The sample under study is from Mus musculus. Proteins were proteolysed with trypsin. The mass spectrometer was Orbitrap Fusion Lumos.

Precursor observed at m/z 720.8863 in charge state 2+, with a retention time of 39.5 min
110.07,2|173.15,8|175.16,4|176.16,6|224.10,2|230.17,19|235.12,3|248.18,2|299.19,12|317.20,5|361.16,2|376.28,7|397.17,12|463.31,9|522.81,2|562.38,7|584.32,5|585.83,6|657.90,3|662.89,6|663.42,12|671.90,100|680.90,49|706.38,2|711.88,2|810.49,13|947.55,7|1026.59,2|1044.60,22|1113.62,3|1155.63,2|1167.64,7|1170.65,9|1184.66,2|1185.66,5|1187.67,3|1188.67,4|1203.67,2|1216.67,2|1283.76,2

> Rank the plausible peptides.
(+229.16)-S(+79.97)PHFTVSK(+229.16)
Assignment confidence: 99%

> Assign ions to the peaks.
m/z 110.07: immonium H
m/z 230.17: intact tag
m/z 235.12: internal PH
m/z 376.28: y1
m/z 397.17: b1
m/z 463.31: y2
m/z 522.81: y7++
m/z 562.38: y3
m/z 663.42: y4
m/z 671.90: parent-H3PO4++
m/z 711.88: parent-H2O++
m/z 810.49: y5
m/z 947.55: y6
m/z 1026.59: y7-H2O
m/z 1044.60: y7

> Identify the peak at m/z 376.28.
That peak, m/z 376.28, is y1: the last residue (K), charge 1+.

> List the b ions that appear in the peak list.
b1.

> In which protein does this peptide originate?
Titin (Ttn, A2ASS6), residues 814 to 821.